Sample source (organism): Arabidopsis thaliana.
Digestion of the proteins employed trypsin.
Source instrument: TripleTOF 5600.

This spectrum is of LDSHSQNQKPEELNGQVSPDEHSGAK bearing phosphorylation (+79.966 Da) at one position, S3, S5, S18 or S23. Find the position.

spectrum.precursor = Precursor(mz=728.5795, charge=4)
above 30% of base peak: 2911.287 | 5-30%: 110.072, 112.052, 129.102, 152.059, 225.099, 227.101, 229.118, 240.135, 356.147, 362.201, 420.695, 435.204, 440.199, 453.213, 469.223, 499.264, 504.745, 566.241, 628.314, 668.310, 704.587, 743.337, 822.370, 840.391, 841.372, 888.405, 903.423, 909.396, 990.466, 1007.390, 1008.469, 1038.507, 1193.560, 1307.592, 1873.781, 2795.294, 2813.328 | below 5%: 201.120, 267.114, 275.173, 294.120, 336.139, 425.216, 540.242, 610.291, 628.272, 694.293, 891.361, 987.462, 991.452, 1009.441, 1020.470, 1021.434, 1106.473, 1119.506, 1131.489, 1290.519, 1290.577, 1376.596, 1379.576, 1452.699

The position is S18, as in LDSHSQNQKPEELNGQVS(+79.97)PDEHSGAK. The ions y4 at 362.201, y8^2 at 420.695 and y8 at 840.391 fit S18 and not S23. ion(s): b6 at 668.310, y9 at 1007.390 and y17 at 1873.781 | fits: S18 | does not fit: S5. With the modification on S18 there is a fit to b6 at 668.310, y9 at 1007.390 and y17 at 1873.781; with it on S3 there is not.

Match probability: 99%
Peak identities: 275.173 y3, 362.201 y4, 499.264 y5, 628.314 y6, 743.337 y7, 840.391 y8, 420.695 y8^2, 1007.390 y9, 1106.473 y10, 1873.781 y17, 229.118 b2, 453.213 b4, 540.242 b5, 668.310 b6, 1038.507 b9, 903.423 b16^2, 129.102 y1-H2O, 610.291 y6-H2O, 822.370 y8-H2O, 909.396 y9-H3PO4, 1008.469 y10-H3PO4, 504.745 y10-H3PO4^2, 1193.560 y12-H3PO4, 1307.592 y13-H3PO4, 694.293 y13-H2O^2, 888.405 y17-H3PO4^2, 435.204 b4-H2O, 1020.470 b9-H2O, 1376.596 b12-NH3, 987.462 b18-H3PO4^2, 201.120 a2, 425.216 a4, 2911.287 prec, 225.099 internal SH, 356.147 internal PEE, 110.072 Imm-H